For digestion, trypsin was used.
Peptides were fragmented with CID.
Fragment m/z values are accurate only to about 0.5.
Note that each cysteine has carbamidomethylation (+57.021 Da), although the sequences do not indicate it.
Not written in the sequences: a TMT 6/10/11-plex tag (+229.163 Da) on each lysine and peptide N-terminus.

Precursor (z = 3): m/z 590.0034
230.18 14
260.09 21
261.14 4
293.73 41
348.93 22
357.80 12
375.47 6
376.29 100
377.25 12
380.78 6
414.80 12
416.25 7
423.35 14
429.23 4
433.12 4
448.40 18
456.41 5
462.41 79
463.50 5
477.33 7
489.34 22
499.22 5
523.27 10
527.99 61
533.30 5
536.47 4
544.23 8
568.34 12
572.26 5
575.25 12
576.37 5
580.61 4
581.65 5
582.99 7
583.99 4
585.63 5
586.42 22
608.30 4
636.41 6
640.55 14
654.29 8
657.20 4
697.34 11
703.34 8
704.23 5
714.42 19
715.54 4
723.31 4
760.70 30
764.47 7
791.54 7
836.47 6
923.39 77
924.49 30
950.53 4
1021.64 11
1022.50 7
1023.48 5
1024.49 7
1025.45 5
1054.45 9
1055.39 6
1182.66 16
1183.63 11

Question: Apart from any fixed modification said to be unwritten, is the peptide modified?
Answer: The answer is no.

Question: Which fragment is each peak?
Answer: {"y1": 376.29, "y2": 489.34, "y3": 586.42, "y3^2": 293.73, "y4": 714.42, "y4^2": 357.80, "y5^2": 423.35, "y7^2": 533.30, "b3": 575.25, "b4": 703.34, "b5": 760.70, "b5^2": 380.78, "b6": 923.39, "b6^2": 462.41, "b7": 1054.45, "b7^2": 527.99, "b8": 1182.66, "b9^2": 640.55, "y3-H2O": 568.34, "a2": 416.25, "y4-NH3 or b10^2": 697.34, "y1 13C": 377.25, "b3 13C": 576.37, "y4 13C": 715.54, "b6 13C": 924.49, "b7 13C": 1055.39, "b8 13C": 1183.63}

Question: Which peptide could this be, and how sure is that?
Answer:
1. TLMQGYMQPLK, probability 0.99

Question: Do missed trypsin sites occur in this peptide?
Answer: Zero.